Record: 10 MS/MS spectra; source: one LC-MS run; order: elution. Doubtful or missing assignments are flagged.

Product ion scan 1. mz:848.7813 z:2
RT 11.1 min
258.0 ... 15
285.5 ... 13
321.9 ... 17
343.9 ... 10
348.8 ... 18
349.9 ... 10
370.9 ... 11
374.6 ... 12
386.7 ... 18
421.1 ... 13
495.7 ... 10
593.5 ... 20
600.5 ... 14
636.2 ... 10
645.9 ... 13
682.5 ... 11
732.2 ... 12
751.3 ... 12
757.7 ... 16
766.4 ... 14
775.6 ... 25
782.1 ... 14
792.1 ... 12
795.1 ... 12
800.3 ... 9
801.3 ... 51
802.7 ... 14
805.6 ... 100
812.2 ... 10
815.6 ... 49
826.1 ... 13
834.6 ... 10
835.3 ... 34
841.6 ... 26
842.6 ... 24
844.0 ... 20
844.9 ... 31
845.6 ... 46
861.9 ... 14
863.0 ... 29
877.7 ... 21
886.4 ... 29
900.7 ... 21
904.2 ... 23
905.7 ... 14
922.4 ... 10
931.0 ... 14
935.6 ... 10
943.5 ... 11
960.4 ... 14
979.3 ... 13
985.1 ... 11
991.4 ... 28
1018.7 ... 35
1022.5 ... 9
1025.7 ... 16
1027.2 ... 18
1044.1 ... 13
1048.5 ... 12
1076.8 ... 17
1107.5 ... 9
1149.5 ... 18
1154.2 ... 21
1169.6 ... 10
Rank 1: no confident match

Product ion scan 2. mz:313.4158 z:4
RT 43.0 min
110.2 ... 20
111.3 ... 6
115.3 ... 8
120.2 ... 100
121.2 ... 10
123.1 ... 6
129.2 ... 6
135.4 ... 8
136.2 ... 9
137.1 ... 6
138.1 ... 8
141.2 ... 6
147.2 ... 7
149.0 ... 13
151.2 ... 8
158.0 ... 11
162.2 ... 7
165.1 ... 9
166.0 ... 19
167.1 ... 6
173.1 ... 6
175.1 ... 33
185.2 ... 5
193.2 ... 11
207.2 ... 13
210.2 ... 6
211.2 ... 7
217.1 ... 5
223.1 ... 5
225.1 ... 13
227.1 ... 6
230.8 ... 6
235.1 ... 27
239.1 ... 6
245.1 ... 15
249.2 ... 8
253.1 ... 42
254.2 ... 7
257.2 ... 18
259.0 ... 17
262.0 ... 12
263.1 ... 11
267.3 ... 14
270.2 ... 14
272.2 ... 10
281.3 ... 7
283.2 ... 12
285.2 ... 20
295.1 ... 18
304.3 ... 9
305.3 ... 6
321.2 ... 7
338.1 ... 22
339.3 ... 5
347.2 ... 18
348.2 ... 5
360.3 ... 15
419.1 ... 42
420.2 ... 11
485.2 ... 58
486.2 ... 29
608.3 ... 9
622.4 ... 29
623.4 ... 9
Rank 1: LRFDPHFYR
Match probability: 85%
Elemental formula: C60H83N17O13; Backbone bonds with an ion: 6 of 8; Order not shown by the fragments: L1-R2, F3-D4
Labelled peaks: [(120.2, "immonium F"), (136.2, "immonium Y"), (175.1, "y1"), (253.1, "b2-NH3"), (270.2, "b2"), (321.2, "y2-NH3"), (338.1, "y2"), (360.3, "y5 2+"), (485.2, "y3"), (622.4, "y4"), (623.4, "y4 iso1")]

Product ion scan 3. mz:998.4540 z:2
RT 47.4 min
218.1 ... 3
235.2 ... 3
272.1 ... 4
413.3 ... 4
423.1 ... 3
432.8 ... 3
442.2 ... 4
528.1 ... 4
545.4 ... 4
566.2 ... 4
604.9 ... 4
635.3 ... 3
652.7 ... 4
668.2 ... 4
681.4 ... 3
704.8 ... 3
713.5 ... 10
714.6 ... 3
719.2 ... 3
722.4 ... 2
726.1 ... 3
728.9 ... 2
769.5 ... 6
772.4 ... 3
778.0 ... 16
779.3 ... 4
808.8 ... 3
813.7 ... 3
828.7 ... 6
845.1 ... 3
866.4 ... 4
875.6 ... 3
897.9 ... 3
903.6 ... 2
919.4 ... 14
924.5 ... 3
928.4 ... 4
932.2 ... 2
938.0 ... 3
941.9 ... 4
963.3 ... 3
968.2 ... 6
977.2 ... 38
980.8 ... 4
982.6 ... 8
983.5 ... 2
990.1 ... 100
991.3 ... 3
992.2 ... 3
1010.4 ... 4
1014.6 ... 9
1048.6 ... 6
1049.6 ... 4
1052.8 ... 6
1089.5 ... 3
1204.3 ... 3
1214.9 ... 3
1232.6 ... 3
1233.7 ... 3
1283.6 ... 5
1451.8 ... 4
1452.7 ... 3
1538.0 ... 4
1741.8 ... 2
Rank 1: not identified

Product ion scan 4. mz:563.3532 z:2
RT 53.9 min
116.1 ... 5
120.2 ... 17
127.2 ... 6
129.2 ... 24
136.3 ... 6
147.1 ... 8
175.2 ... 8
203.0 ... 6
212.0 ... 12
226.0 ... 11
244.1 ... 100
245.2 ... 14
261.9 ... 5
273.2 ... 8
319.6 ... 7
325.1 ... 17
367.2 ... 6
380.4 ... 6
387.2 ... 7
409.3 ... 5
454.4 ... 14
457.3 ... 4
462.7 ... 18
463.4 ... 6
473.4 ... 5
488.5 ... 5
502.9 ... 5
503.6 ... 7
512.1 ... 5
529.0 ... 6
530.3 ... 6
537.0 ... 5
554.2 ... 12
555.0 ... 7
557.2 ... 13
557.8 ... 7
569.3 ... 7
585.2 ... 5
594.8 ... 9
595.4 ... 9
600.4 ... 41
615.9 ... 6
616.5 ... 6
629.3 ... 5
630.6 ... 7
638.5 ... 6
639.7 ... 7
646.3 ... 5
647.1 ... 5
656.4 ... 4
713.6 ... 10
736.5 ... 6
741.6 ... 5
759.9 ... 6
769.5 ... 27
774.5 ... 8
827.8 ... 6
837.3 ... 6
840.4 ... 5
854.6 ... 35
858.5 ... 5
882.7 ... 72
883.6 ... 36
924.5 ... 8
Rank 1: RLGIESIIPK
Match probability: 65%
Labelled peaks: [(129.2, "a1 or y1-H2O"), (147.1, "y1"), (244.1, "y2"), (554.2, "prec-H2O 2+"), (557.2, "y5"), (569.3, "b5"), (656.4, "b6"), (769.5, "b7"), (882.7, "b8"), (883.6, "b8 iso1")]

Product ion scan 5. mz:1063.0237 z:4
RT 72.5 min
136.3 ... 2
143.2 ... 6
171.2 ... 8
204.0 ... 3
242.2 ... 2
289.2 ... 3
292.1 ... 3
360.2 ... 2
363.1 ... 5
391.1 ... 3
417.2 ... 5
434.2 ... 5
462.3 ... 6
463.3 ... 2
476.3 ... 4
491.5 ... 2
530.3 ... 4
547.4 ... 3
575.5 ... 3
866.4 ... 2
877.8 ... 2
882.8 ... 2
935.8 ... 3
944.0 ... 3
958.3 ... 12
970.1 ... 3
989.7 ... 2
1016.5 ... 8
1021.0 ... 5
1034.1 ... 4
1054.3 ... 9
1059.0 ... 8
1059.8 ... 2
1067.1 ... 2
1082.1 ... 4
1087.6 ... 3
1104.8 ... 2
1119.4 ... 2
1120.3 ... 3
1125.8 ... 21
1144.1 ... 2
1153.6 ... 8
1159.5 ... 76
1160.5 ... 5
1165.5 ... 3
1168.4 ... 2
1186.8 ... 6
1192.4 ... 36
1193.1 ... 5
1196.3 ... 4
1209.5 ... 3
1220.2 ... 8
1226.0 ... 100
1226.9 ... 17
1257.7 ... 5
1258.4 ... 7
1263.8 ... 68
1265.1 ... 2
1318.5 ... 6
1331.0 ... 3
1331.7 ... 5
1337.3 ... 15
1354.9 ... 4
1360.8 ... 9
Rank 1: unidentified

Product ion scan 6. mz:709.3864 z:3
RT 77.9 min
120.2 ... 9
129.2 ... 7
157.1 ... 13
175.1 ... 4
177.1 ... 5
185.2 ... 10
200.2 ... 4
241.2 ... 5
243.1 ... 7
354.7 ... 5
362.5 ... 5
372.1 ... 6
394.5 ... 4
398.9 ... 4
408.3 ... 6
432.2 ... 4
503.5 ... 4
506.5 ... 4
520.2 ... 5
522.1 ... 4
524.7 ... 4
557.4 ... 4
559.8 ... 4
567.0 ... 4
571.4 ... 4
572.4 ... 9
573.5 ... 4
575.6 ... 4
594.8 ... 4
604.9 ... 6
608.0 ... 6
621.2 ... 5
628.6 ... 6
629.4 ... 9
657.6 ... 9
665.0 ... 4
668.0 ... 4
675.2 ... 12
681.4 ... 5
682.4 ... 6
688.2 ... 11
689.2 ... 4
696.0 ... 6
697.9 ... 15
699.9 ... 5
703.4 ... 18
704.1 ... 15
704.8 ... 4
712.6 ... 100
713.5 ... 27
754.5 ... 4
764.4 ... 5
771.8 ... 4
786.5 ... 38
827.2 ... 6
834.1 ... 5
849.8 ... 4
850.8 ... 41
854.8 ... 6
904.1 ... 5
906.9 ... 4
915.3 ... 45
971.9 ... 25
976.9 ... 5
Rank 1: AIIEEFPAPFARPDAAALAR
Match probability: 50%
Labelled peaks: [(120.2, "immonium F"), (157.1, "a2 or y1-H2O"), (175.1, "y1"), (185.2, "b2"), (506.5, "y10 2+"), (572.4, "y6"), (573.5, "y6 iso1"), (628.6, "y12 2+"), (703.4, "b6"), (712.6, "y14 2+"), (850.8, "y16 2+"), (915.3, "y17 2+"), (971.9, "y18 2+")]

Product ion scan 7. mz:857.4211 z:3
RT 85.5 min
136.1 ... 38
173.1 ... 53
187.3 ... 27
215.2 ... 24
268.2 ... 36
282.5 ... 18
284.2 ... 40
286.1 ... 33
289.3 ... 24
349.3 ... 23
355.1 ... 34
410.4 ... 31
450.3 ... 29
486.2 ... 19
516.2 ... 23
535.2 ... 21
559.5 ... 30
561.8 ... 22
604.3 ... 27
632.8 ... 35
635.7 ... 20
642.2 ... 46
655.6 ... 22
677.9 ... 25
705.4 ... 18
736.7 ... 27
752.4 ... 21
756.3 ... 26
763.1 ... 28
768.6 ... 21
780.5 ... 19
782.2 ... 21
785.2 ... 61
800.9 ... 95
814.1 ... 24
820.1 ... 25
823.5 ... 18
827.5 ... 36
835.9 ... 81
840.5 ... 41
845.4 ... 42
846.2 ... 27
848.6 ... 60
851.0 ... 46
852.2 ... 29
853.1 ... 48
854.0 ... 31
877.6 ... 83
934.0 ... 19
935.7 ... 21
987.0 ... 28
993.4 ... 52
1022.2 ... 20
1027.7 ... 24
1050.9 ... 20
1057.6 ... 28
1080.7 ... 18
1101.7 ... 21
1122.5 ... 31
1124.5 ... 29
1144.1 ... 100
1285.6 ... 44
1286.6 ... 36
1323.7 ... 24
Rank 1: no confident match

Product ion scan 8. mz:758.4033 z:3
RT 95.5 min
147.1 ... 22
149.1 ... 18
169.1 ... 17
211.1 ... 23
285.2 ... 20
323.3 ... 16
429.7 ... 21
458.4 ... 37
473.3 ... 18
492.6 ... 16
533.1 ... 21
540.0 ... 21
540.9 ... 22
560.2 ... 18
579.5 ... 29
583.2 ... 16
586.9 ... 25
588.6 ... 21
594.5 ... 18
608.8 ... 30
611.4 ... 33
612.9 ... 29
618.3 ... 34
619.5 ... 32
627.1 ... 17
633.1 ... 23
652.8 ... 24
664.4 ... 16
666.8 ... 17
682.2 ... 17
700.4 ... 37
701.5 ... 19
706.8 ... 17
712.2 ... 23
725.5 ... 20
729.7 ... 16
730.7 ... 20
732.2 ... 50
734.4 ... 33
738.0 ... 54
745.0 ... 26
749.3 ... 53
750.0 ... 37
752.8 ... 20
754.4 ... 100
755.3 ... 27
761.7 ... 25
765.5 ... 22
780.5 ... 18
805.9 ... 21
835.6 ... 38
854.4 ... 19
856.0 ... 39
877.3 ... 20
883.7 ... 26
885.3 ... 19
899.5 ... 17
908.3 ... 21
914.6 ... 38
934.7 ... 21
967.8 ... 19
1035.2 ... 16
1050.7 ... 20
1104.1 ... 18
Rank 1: no confident match

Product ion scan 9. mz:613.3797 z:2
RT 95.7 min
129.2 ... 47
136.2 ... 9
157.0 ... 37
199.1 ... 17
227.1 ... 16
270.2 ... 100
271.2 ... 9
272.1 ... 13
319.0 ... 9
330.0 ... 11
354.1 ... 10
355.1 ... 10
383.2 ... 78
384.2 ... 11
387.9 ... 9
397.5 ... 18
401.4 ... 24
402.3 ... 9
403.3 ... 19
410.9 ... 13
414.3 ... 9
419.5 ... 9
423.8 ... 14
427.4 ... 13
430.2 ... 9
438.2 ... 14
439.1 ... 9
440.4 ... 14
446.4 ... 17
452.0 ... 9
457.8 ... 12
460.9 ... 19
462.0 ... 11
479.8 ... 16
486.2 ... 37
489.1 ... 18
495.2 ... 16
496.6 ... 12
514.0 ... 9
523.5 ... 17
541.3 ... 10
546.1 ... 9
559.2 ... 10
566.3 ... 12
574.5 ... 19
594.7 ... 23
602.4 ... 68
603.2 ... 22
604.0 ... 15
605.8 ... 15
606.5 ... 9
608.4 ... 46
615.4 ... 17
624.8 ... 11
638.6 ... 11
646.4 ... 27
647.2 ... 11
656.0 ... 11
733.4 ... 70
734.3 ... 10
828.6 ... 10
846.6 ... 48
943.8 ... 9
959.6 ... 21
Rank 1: no peptide assigned

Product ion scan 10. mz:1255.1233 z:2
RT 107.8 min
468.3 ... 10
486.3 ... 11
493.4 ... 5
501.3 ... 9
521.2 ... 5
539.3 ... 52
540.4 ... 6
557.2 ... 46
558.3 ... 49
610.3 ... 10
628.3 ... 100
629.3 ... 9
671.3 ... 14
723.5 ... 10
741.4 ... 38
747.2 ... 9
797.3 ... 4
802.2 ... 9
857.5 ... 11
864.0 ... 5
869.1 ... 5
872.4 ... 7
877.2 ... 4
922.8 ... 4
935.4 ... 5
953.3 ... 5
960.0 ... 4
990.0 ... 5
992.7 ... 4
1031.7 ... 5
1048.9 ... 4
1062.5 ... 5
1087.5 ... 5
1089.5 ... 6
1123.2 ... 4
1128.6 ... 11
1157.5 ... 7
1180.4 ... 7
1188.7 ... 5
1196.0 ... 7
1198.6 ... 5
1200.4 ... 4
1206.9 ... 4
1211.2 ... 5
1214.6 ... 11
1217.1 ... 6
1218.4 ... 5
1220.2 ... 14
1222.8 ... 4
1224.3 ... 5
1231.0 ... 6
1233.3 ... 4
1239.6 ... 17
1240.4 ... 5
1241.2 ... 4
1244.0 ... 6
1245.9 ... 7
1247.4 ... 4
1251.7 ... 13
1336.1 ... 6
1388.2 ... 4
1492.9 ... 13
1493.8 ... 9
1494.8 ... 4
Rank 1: unknown

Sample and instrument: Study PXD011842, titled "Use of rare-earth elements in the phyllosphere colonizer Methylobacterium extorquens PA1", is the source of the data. The sample derives from Methylorubrum extorquens PA1. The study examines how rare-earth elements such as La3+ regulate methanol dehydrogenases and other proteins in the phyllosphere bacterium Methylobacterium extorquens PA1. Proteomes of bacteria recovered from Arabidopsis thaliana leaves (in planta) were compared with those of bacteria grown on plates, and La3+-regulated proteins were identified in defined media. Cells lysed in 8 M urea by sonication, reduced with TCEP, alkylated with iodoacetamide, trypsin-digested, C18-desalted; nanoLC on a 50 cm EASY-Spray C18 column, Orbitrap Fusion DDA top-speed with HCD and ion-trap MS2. Conditions of this sample: strain: PA1; material: bacterial cells; setting: in planta (Arabidopsis thaliana phyllosphere). Enzyme: trypsin. Spectra were recorded on Orbitrap Fusion using HCD fragmentation. The fragment scans are low resolution (about ±0.5 m/z).